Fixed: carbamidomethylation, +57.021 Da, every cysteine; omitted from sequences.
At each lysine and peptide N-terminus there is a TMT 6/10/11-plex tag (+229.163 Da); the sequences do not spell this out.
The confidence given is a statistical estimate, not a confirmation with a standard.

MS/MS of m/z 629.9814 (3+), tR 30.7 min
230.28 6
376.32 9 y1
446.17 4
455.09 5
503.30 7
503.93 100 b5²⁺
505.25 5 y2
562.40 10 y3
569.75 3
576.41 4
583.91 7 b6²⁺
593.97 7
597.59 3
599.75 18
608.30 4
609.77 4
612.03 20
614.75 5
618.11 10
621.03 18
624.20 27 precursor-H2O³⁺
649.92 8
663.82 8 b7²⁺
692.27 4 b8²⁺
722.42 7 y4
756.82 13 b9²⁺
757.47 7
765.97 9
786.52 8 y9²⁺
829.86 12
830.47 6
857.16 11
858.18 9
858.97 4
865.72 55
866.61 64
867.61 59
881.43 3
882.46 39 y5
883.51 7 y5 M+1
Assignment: SKGCDCCGEK
Confidence: high
Modifications: only the fixed ones | Molecular formula: C67[13C]12H133N18[15N]3O25S3 | Precursor error: -1.8 ppm | Explained intensity: 40% | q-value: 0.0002 | From protein: Telomere-associated protein RIF1 (RIF1, Q5UIP0) | Neutral mass: 1886.922 Da

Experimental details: Sample origin: Homo sapiens. Proteolysis was carried out with trypsin. Peptides were fragmented with CID and the spectra were recorded on Orbitrap Fusion Lumos. Fragments were measured at unit resolution, so match them within 0.5 m/z.